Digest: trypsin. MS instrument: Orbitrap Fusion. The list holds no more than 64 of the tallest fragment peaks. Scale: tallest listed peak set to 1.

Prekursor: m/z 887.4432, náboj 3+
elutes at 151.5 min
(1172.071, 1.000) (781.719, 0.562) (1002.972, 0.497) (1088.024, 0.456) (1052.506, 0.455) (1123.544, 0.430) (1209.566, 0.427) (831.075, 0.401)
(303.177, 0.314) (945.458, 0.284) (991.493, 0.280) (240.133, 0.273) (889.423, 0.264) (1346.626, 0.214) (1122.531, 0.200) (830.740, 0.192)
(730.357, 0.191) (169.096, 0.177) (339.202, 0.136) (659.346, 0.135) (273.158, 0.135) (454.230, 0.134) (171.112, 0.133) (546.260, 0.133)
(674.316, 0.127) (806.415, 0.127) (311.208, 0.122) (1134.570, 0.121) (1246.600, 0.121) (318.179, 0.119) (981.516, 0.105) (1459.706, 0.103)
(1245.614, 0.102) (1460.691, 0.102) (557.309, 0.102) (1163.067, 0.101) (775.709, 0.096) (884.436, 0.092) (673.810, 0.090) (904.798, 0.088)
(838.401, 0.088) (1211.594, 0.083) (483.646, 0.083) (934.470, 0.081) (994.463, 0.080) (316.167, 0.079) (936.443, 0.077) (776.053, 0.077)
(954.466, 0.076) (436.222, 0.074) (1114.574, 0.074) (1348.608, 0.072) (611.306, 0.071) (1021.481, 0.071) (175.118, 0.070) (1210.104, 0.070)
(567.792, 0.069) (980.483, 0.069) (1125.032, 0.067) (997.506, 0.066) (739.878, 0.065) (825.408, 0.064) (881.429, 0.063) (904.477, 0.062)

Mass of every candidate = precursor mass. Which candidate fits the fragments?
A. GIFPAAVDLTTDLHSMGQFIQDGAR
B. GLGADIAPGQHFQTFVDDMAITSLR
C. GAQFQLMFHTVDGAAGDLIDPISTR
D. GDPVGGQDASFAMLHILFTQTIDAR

The peptide is GIFPAAVDLTTDLHSMGQFIQDGAR (A). How many b and y ions does each candidate match? 24 for A, 4 for B, 1 for C and 2 for D.

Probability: 99%
Labelled peaks: 169.10 (internal-PA), 171.11 (b2), 175.12 (y1), 240.13 (internal-PAA), 303.18 (y3), 316.17 (internal-FPA), 318.18 (b3), 339.20 (internal-PAAV), 454.23 (internal-PAAVD), 546.26 (y5), 557.31 (b6), 659.35 (y6), 673.81 (y12²⁺), 674.32 (y12²⁺ isotope), 730.36 (y13²⁺), 781.72 (y22³⁺), 806.42 (y7), 830.74 (y23³⁺), 831.08 (y23³⁺ isotope), 838.40 (y15²⁺), 881.43 (parent-H2O³⁺), 934.47 (y8), 945.46 (y17²⁺), 991.49 (y9), 994.46 (y18-NH3²⁺), 1002.97 (y18²⁺), 1052.51 (y19²⁺), 1088.02 (y20²⁺), 1122.53 (y10), 1123.54 (y21²⁺), 1163.07 (y22-H2O²⁺), 1172.07 (y22²⁺), 1209.57 (y11), 1245.61 (y23²⁺), 1346.63 (y12), 1459.71 (y13)